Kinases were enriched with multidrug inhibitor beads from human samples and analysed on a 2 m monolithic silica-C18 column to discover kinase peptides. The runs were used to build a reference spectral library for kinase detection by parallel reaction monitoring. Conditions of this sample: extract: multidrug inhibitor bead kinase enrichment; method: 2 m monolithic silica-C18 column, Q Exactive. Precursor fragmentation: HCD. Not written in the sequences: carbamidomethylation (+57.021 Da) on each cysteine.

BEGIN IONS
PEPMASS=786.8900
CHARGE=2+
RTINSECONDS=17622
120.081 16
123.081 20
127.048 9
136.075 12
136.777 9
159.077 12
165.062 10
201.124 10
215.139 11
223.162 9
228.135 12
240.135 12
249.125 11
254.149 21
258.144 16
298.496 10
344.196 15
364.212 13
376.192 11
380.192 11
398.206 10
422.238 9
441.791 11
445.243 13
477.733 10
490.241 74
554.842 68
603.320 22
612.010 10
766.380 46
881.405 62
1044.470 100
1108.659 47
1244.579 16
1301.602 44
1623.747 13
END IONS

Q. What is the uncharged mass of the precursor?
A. Taking the proton mass 1.00728 off the m/z and then multiplying by 2 gives 1571.765 Da.

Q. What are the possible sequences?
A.
1. ASLGSLYDYINSNR | 99%

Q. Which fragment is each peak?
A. y3 (376.192); y4 (490.241); y5 (603.320); y6 (766.380); y7 (881.405); y8 (1044.470); y10 (1244.579); y11 (1301.602); b2 (159.077); b3-18 (254.149); b5-18 (398.206); int(SL) (201.124); int(IN) (228.135); int(SLG-18) (240.135); int(SLG) (258.144); immonium Y (136.075)

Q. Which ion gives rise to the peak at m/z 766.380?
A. Peak m/z 766.380 -> y6: the last 6 residues (YINSNR), charge 1+.

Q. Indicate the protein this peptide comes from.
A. Mitogen-activated protein kinase kinase kinase 20 (MAP3K20, Q9NYL2), residues 85 to 98.